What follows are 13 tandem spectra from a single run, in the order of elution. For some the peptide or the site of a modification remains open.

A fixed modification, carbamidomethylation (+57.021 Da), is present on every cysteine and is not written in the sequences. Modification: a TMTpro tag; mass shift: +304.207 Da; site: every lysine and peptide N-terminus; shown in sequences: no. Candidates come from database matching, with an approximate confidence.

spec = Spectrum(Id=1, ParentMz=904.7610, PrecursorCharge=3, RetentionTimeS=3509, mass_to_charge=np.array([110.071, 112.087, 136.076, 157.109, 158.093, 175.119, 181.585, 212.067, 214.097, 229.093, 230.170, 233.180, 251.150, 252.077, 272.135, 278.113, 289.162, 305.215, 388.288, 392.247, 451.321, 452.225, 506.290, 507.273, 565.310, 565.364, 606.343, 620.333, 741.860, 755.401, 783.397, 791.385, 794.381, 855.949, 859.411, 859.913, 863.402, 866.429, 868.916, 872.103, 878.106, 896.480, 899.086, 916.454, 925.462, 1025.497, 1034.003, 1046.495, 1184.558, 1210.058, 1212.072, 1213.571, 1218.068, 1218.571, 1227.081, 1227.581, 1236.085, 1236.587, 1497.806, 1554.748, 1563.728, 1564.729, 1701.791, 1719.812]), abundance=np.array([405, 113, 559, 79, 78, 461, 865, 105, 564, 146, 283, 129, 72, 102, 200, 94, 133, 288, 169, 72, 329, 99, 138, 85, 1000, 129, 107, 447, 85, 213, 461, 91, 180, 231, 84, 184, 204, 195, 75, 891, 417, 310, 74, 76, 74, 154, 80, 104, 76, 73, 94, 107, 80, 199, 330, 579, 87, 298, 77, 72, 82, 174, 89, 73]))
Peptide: SNNYIHGNNYIRS(+79.97)NDLYNR via the M+1 peak
Posterior probability: 99%
Formula: C107[13C]7H173N34[15N]2O39P; Backbone bonds with an ion: 10 of 18
Matched peaks: [(110.071, "imm H"), (112.087, "imm R-NH3"), (136.076, "imm Y"), (157.109, "y(1)-H2O"), (158.093, "y(1)-NH3"), (175.119, "y(1)"), (272.135, "y(2)-NH3"), (289.162, "y(2)"), (305.215, "cleaved tag"), (392.247, "b(1)"), (452.225, "y(3)"), (506.290, "b(2)"), (565.310, "y(4)"), (620.333, "b(3)"), (755.401, "a(4)"), (783.397, "b(4)"), (794.381, "y(6)"), (859.411, "y(14)-H3PO4^2"), (859.913, "y(14)-H3PO4^2 M+1"), (863.402, "y(7)-H3PO4"), (896.480, "b(5)")]

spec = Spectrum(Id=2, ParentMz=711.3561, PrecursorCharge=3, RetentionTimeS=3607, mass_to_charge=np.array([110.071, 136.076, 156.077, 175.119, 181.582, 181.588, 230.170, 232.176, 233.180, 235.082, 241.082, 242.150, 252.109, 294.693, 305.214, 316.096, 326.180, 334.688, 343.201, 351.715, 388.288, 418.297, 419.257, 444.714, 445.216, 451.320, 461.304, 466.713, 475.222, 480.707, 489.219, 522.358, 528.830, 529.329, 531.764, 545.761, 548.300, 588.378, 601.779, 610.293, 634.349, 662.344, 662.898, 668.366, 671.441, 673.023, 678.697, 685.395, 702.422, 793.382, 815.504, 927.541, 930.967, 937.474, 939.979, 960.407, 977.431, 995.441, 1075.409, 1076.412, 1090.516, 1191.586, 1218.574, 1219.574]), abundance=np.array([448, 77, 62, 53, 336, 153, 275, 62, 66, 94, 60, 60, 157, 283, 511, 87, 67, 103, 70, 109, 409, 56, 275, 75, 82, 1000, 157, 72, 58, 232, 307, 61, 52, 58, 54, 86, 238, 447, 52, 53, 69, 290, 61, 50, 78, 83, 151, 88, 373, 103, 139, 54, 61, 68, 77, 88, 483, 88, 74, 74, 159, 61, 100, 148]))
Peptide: NENMS(+79.97)DIQINHK via the M+1 peak
Posterior probability: 99%
Formula: C74[13C]14H146N21[15N]4O31PS; Backbone bonds with an ion: 9 of 11
Matched peaks: [(110.071, "imm H"), (242.150, "internal IQ"), (252.109, "internal NH"), (294.693, "y(2)^2"), (305.214, "cleaved tag"), (343.201, "y(3)-NH3^2"), (351.715, "y(3)^2"), (419.257, "b(1)"), (451.320, "y(1)"), (528.830, "y(6)^2"), (529.329, "y(6)^2 M+1"), (548.300, "b(2)"), (588.378, "y(2)"), (634.349, "a(3)"), (662.344, "b(3)"), (685.395, "y(3)-NH3"), (702.422, "y(3)"), (793.382, "b(4)"), (815.504, "y(4)"), (977.431, "b(6)-H3PO4"), (1075.409, "b(6)"), (1076.412, "b(6) M+1"), (1090.516, "b(7)-H3PO4"), (1218.574, "b(8)-H3PO4"), (1219.574, "b(8)-H3PO4 M+1")]

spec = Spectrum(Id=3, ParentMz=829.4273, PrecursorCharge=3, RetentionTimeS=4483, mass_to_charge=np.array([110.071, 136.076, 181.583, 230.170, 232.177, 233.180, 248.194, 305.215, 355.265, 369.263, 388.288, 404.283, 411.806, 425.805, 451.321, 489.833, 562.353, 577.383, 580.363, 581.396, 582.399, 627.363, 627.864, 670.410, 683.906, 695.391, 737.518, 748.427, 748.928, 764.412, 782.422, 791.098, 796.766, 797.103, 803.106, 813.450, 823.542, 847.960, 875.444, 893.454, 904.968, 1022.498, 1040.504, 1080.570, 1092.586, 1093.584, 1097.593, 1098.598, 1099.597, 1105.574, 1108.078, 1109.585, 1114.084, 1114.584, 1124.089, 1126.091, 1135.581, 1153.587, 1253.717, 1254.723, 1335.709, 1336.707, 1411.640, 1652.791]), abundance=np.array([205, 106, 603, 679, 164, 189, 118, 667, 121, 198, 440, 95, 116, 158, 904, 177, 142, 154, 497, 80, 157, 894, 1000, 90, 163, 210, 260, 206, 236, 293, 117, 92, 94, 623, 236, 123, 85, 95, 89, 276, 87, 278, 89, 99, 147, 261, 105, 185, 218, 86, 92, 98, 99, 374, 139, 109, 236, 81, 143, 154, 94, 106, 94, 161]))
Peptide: KIQCDIEES(+79.97)DEK
Posterior probability: 99%
Formula: C84[13C]21H176N19[15N]6O38PS; Backbone bonds with an ion: 9 of 11; Termini: one end was not made by the enzyme
Matched peaks: [(305.215, "cleaved tag"), (369.263, "b(1)^2"), (425.805, "b(2)^2"), (451.321, "y(1)"), (489.833, "b(3)^2"), (562.353, "y(2)-H2O"), (580.363, "y(2)"), (627.363, "b(5)^2"), (627.864, "b(5)^2 M+1"), (683.906, "b(6)^2"), (695.391, "y(3)"), (737.518, "b(1)"), (748.427, "b(7)^2"), (748.928, "b(7)^2 M+1"), (764.412, "y(4)-H3PO4"), (796.766, "precursor-H3PO4^3"), (893.454, "y(5)-H3PO4"), (904.968, "b(10)-H3PO4^2"), (1022.498, "y(6)-H3PO4"), (1135.581, "y(7)-H3PO4"), (1253.717, "b(5)"), (1254.723, "b(5) M+1")]

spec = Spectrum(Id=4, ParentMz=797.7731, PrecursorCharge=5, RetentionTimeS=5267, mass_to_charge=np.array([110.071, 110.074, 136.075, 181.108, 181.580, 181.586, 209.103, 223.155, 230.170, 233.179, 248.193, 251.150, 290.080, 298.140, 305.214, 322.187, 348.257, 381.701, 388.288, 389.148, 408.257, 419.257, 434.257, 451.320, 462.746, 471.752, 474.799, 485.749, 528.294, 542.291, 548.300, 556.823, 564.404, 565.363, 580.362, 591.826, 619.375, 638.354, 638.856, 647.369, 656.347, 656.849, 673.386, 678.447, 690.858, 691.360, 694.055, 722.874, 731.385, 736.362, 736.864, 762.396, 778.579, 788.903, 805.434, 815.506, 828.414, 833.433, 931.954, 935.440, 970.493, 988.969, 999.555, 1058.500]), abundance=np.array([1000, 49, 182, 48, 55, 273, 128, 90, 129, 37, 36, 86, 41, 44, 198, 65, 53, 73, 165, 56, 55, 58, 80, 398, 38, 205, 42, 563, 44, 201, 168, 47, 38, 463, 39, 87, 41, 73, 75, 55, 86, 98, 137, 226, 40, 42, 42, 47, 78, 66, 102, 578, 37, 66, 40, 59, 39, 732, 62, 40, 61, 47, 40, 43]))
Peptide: ENVDAHIVECISTHNGNDNGEYIS(+79.97)DHLNK via the M+2 peak
Posterior probability: 75%
Competing matches: ENVDAHIVECIS(+79.97)THN(+0.98)GNDNGEYISDHLNK via the M+1 peak 10%; ENVDAHIVECIS(+79.97)THNGNDN(+0.98)GEYISDHLNK via the M+1 peak 10%
Matched peaks (first sequence): [(110.071, "imm H"), (136.075, "imm Y"), (181.108, "internal AH-CO"), (209.103, "internal AH"), (223.155, "internal HI-CO"), (251.150, "internal HI"), (290.080, "internal EC"), (305.214, "cleaved tag"), (322.187, "internal AHI"), (389.148, "internal VEC"), (408.257, "y(4)^2"), (434.257, "b(1)"), (451.320, "y(1)"), (485.749, "b(6)^2"), (542.291, "b(7)^2"), (548.300, "b(2)"), (556.823, "y(7)-H3PO4^2"), (565.363, "y(2)"), (591.826, "b(8)^2"), (619.375, "a(3)"), (638.354, "y(8)-H3PO4^2"), (638.856, "y(8)-H3PO4^2 M+1"), (647.369, "b(3)"), (656.347, "b(9)^2"), (656.849, "b(9)^2 M+1"), (678.447, "y(3)"), (731.385, "y(10)-H3PO4^2"), (736.362, "b(10)^2"), (736.864, "b(10)^2 M+1"), (762.396, "b(4)"), (805.434, "a(5)"), (815.506, "y(4)"), (833.433, "b(5)"), (970.493, "b(6)"), (999.555, "y(6)-H3PO4")]

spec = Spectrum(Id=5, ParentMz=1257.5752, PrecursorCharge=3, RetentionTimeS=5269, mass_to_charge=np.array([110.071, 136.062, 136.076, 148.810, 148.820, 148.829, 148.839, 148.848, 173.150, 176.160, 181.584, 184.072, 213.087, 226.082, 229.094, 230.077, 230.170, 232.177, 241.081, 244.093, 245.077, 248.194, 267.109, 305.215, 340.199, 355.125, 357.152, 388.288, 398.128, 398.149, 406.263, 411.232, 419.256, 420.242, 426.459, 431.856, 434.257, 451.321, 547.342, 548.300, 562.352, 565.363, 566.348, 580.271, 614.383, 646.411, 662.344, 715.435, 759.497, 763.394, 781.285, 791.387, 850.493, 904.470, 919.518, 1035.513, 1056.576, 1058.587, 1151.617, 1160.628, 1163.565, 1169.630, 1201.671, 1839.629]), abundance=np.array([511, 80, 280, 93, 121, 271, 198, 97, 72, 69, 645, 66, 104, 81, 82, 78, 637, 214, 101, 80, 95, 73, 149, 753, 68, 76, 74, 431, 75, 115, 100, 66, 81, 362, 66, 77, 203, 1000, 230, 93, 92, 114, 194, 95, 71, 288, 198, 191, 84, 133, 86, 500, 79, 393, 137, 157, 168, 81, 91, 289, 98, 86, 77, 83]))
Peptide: DQNELMQNNQDLDNIEHMEHS(+79.97)GNIDK via the M+1 peak
Posterior probability: 80%
Competing matches: none of these 20%
Matched peaks: [(110.071, "imm H"), (305.215, "cleaved tag"), (357.152, "internal QNN"), (398.149, "internal EHM"), (420.242, "b(1)"), (451.321, "y(1)"), (548.300, "b(2)"), (566.348, "y(2)"), (662.344, "b(3)"), (763.394, "a(4)"), (791.387, "b(4)"), (850.493, "y(5)"), (904.470, "b(5)"), (919.518, "y(6)-H3PO4"), (1035.513, "b(6)"), (1056.576, "y(7)-H3PO4"), (1163.565, "b(7)")]

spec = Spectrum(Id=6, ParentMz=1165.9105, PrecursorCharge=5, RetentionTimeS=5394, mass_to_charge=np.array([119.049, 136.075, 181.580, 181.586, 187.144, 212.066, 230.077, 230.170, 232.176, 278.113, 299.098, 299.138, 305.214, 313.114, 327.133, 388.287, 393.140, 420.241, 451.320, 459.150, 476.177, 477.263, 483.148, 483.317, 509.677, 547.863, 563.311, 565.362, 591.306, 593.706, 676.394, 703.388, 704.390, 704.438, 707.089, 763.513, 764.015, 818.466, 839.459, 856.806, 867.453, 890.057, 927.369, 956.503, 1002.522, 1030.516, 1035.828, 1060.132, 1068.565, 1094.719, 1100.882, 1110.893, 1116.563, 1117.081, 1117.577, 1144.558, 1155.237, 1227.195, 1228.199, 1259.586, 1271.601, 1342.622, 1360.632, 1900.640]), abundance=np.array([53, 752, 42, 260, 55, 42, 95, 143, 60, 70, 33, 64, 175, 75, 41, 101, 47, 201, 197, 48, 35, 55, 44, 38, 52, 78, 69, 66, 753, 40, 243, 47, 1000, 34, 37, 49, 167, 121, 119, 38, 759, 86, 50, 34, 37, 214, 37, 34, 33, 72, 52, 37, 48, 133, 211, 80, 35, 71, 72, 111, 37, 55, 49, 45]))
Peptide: DGNIYYNDTINDS(+79.97)S(+79.97)NDDYGEDEADDGYNS(+79.97)RDHDKPNKK
Posterior probability: 40%
Competing matches: DGNIYYNDTINDS(+79.97)SNDDY(+79.97)GEDEADDGYNS(+79.97)RDHDKPNKK 15%; DGNIYYNDTINDSS(+79.97)NDDY(+79.97)GEDEADDGYNS(+79.97)RDHDKPNKK 15%; none of these 30%
Matched peaks (first sequence): [(136.075, "imm Y"), (230.077, "internal ND"), (278.113, "internal YN"), (299.138, "internal YY-CO"), (305.214, "cleaved tag"), (327.133, "internal YY"), (393.140, "internal YND"), (420.241, "b(1)"), (451.320, "y(1)"), (477.263, "b(2)"), (509.677, "y(5)^3"), (547.863, "y(4)^2"), (563.311, "a(3)"), (591.306, "b(3)"), (593.706, "y(7)^3"), (676.394, "a(4)"), (704.390, "b(4)"), (764.015, "y(5)^2"), (839.459, "a(5)"), (867.453, "b(5)"), (890.057, "y(7)^2"), (1002.522, "a(6)"), (1030.516, "b(6)"), (1060.132, "y(10)-H3PO4^2"), (1094.719, "y(4)"), (1116.563, "a(7)"), (1144.558, "b(7)"), (1227.195, "y(13)-H3PO4^2"), (1259.586, "b(8)"), (1342.622, "b(9)-H2O"), (1360.632, "b(9)")]

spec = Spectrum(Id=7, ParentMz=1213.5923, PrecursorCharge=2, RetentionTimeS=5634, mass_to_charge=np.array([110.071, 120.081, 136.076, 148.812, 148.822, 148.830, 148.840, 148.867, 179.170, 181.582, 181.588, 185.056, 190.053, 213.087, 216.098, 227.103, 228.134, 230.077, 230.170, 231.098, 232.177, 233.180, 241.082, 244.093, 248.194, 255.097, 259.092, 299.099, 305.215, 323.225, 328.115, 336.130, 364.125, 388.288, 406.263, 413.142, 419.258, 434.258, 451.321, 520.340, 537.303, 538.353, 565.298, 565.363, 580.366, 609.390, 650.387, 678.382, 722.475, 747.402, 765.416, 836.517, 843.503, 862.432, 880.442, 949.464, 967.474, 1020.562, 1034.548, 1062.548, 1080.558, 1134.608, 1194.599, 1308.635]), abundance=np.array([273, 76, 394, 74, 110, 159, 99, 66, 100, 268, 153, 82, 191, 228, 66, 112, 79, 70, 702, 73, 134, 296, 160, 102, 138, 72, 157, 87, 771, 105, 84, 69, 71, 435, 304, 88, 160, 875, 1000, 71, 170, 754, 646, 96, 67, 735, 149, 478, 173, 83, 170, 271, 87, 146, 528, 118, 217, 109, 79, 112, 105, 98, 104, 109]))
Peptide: EMLSDSLNNS(+79.97)N(+0.98)NIASK
Posterior probability: 85%
Competing matches: none of these 15%
Formula: C85[13C]14H167N22[15N]4O39PS; Backbone bonds with an ion: 14 of 15
Matched peaks: [(228.134, "internal LN"), (230.077, "internal N(+0.98)N"), (305.215, "cleaved tag"), (406.263, "a(1)"), (434.258, "b(1)"), (451.321, "y(1)"), (520.340, "y(2)-H2O"), (537.303, "a(2)"), (538.353, "y(2)"), (565.298, "b(2)"), (609.390, "y(3)"), (650.387, "a(3)"), (678.382, "b(3)"), (722.475, "y(4)"), (747.402, "b(4)-H2O"), (765.416, "b(4)"), (836.517, "y(5)"), (862.432, "b(5)-H2O"), (880.442, "b(5)"), (949.464, "b(6)-H2O"), (967.474, "b(6)"), (1020.562, "y(7)-H3PO4"), (1062.548, "b(7)-H2O"), (1080.558, "b(7)"), (1134.608, "y(8)-H3PO4"), (1194.599, "b(8)"), (1308.635, "b(9)")]

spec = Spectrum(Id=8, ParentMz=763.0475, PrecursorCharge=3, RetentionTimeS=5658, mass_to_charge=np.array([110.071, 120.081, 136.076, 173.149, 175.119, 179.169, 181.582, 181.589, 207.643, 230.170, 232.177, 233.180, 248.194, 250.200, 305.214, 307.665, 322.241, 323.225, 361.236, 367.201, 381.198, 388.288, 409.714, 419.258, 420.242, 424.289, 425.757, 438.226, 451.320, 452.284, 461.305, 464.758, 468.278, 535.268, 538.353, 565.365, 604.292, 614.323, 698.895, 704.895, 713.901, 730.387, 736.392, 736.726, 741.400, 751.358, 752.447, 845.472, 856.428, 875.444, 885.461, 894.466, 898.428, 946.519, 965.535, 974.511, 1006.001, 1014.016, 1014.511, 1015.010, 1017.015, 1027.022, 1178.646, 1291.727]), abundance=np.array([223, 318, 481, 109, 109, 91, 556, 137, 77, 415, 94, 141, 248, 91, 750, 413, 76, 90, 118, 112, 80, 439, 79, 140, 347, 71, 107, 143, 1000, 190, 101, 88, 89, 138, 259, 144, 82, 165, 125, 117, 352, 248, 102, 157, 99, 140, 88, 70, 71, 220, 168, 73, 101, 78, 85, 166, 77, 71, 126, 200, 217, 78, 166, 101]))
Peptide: N(+0.98)DS(+79.97)FFINVDENRK
Posterior probability: 90%
Formula: C85[13C]14H154N21[15N]4O34P; Backbone bonds with an ion: 8 of 12
Matched peaks: [(120.081, "imm F"), (305.214, "cleaved tag"), (361.236, "y(3)^2"), (420.242, "b(1)"), (425.757, "y(4)^2"), (451.320, "y(1)"), (535.268, "b(2)"), (604.292, "b(3)-H3PO4"), (730.387, "precursor-H3PO4^3"), (751.358, "b(4)-H3PO4"), (885.461, "y(12)-H3PO4^2"), (898.428, "b(5)-H3PO4"), (965.535, "y(5)"), (1178.646, "y(7)"), (1291.727, "y(8)")]

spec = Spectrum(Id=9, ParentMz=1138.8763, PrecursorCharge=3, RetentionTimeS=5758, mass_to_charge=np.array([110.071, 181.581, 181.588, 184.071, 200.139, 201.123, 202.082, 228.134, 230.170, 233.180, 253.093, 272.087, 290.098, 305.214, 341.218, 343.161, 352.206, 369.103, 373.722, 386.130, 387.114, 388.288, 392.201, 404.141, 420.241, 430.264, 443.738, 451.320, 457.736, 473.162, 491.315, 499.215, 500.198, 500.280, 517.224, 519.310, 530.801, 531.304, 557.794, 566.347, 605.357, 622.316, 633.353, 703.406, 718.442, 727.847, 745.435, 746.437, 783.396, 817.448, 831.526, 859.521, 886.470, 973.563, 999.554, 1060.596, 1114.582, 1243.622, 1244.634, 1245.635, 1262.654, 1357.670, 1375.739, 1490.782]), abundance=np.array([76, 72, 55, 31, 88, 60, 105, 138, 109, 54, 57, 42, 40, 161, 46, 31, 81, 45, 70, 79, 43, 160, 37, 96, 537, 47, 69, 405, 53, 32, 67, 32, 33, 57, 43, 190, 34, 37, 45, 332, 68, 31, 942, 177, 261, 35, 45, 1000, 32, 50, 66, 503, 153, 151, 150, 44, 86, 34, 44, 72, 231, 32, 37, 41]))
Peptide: DVNLINNMNSDMDFSDDM(+15.99)LLENTK via the M+2 peak
Posterior probability: 30%
Competing matches: DVNLINNM(+15.99)NSDMDFSDDMLLENTK via the M+2 peak 20%; DVNLINNM(+15.99)N(+0.98)SDMDFSDDMLLENTK via the M+1 peak 15%; DVNLINNMNSDM(+15.99)DFSDDMLLENTK via the M+2 peak 10%; none of these 25%
Matched peaks (first sequence): [(184.071, "internal NS-H2O"), (200.139, "internal NL-CO"), (202.082, "internal NS"), (228.134, "internal NL"), (305.214, "cleaved tag"), (341.218, "internal NLI"), (420.241, "b(1)"), (451.320, "y(1)"), (491.315, "a(2)"), (519.310, "b(2)"), (605.357, "a(3)"), (633.353, "b(3)"), (718.442, "a(4)"), (746.437, "b(4)"), (831.526, "a(5)"), (859.521, "b(5)"), (973.563, "b(6)")]

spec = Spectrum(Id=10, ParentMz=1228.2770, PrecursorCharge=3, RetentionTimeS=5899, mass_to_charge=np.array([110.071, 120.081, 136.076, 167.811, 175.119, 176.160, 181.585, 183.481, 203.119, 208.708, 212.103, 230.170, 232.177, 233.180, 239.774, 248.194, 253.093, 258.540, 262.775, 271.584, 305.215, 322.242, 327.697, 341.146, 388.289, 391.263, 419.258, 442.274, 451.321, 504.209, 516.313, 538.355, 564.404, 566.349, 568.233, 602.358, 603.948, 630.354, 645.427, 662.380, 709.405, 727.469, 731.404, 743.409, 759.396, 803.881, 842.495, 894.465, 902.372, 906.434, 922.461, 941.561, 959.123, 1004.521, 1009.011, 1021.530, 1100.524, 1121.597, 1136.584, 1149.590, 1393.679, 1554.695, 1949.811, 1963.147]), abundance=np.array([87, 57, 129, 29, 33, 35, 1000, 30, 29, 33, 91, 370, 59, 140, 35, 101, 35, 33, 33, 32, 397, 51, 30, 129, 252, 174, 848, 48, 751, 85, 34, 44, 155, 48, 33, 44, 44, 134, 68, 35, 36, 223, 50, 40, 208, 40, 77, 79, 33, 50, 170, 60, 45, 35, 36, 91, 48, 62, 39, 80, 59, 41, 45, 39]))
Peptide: NPNEYVQQDTFKQS(+79.97)EEDVDYLK via the M+1 peak
Posterior probability: 70%
Competing matches: NPNEYVQQDT(+79.97)FKQSEEDVDYLK via the M+1 peak 25%
Matched peaks (first sequence): [(120.081, "imm F"), (136.076, "imm Y"), (212.103, "internal PN"), (305.215, "cleaved tag"), (341.146, "internal PNE"), (391.263, "a(1)"), (419.258, "b(1)"), (451.321, "y(1)"), (504.209, "internal PNEY"), (516.313, "b(2)"), (564.404, "y(2)"), (602.358, "a(3)"), (630.354, "b(3)"), (727.469, "y(3)"), (731.404, "a(4)"), (759.396, "b(4)"), (842.495, "y(4)"), (894.465, "a(5)"), (922.461, "b(5)"), (941.561, "y(5)"), (1021.530, "b(6)"), (1121.597, "a(7)"), (1136.584, "y(13)-H2O^2"), (1149.590, "b(7)")]

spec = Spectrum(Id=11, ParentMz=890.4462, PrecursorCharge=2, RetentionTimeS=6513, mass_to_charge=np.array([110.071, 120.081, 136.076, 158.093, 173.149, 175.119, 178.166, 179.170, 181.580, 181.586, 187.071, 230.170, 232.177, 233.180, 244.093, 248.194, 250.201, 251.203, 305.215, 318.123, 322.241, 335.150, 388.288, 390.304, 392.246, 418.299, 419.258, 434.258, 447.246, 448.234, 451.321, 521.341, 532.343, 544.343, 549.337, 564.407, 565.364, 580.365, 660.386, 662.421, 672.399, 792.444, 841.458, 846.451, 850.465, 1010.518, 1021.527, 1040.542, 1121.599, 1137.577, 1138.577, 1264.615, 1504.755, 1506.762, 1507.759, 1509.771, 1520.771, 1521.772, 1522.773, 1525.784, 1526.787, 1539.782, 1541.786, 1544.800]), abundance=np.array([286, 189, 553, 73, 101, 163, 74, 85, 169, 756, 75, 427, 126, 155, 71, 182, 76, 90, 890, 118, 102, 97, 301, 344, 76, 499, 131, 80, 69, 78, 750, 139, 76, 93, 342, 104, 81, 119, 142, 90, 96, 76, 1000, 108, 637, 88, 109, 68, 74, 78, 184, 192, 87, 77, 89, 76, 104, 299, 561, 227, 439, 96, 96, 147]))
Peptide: LGS(+79.97)GAYGEVLLCR via the M+1 peak
Posterior probability: 98%
Formula: C68[13C]7H125N18[15N]2O25PS; Backbone bonds with an ion: 7 of 12
Matched peaks: [(136.076, "imm Y"), (158.093, "y(1)-NH3"), (175.119, "y(1)"), (305.215, "cleaved tag"), (318.123, "y(2)-NH3"), (335.150, "y(2)"), (390.304, "a(1)"), (418.299, "b(1)"), (448.234, "y(3)"), (544.343, "b(3)-H3PO4"), (660.386, "y(5)"), (672.399, "b(5)-H3PO4"), (846.451, "y(7)"), (1021.527, "b(8)-H3PO4"), (1137.577, "y(10)"), (1138.577, "y(10) M+1")]

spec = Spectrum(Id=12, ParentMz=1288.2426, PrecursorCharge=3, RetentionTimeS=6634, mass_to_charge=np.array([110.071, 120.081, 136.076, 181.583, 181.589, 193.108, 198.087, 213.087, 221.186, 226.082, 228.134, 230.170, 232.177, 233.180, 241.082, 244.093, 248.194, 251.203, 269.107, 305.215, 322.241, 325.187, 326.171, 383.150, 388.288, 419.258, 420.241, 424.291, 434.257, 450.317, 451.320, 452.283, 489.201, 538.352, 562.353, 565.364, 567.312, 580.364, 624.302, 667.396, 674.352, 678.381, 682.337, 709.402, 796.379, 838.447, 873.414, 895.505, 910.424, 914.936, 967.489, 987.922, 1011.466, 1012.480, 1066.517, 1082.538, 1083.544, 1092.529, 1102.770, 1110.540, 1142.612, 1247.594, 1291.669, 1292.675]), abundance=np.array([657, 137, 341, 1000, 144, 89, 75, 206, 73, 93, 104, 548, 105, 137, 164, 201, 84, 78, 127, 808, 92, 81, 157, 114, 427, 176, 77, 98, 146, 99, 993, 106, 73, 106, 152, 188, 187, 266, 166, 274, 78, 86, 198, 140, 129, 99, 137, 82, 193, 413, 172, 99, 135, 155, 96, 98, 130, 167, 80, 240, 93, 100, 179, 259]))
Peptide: FDDNNTVHMNS(+79.97)YDDQLYNPLNEEEEK via the M+1 peak
Posterior probability: 60%
Competing matches: FDDNNTVHMNSY(+79.97)DDQLYNPLNEEEEK via the M+1 peak 20%; FDDNNTVHMNSYDDQLY(+79.97)NPLNEEEEK via the M+1 peak 15%
Matched peaks (first sequence): [(110.071, "imm H"), (120.081, "imm F"), (136.076, "imm Y"), (305.215, "cleaved tag"), (325.187, "internal NPL"), (383.150, "internal HMN"), (424.291, "a(1)"), (451.320, "y(1)"), (452.283, "b(1)"), (562.353, "y(2)-H2O"), (567.312, "b(2)"), (580.364, "y(2)"), (624.302, "b(8)^2"), (682.337, "b(3)"), (709.402, "y(3)"), (796.379, "b(4)"), (838.447, "y(4)"), (910.424, "b(5)"), (967.489, "y(5)"), (1011.466, "b(6)"), (1082.538, "a(7)"), (1083.544, "a(7) M+1"), (1092.529, "b(7)-H2O"), (1110.540, "b(7)"), (1247.594, "b(8)"), (1291.669, "y(8)"), (1292.675, "y(8) M+1")]

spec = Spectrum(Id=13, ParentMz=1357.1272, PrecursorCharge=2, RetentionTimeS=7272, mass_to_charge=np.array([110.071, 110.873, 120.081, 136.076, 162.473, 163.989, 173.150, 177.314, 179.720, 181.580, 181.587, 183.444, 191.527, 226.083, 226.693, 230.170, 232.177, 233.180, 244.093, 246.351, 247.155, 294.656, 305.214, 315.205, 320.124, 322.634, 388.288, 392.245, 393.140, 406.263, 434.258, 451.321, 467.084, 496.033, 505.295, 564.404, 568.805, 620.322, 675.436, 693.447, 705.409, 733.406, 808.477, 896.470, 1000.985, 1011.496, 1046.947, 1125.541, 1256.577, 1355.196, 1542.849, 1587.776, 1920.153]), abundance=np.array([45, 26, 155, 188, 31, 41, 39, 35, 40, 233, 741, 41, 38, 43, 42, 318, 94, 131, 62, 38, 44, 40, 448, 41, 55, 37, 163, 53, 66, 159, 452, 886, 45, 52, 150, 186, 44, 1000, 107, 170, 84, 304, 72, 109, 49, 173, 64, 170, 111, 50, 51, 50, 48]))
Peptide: EADIYDNMYS(+79.97)NGFDEIK via the M+1 peak
Posterior probability: 65%
Competing matches: EADIYDNMY(+79.97)SNGFDEIK via the M+1 peak 30%
Matched peaks (first sequence): [(120.081, "imm F"), (136.076, "imm Y"), (305.214, "cleaved tag"), (320.124, "internal GFD"), (393.140, "internal YDN"), (406.263, "a(1)"), (434.258, "b(1)"), (451.321, "y(1)"), (505.295, "b(2)"), (564.404, "y(2)"), (620.322, "b(3)"), (675.436, "y(3)-H2O"), (693.447, "y(3)"), (705.409, "a(4)"), (733.406, "b(4)"), (808.477, "y(4)"), (896.470, "b(5)"), (1011.496, "b(6)"), (1125.541, "b(7)"), (1256.577, "b(8)")]

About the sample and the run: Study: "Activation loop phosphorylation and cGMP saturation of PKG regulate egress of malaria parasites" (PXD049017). Origin (species): Plasmodium falciparum 3D7. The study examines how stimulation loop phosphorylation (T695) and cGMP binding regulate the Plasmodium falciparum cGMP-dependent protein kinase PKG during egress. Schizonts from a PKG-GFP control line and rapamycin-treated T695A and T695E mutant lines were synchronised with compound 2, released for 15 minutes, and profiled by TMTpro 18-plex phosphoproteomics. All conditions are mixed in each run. The sample: strain: 3D7; material: schizonts; treatment: compound 2 for 2 h then washout for 15 min; extract: phosphopeptides (SMOAC TiO2 and Fe-NTA), high pH reversed-phase fraction; tmt mix: PKG-GFP control, pkg T695A and pkg T695E lines (rapamycin treated), 3 biological x 2 technical replicates; fraction: 4. Proteins were digested with trypsin. Run on Orbitrap Eclipse, fragmented with HCD.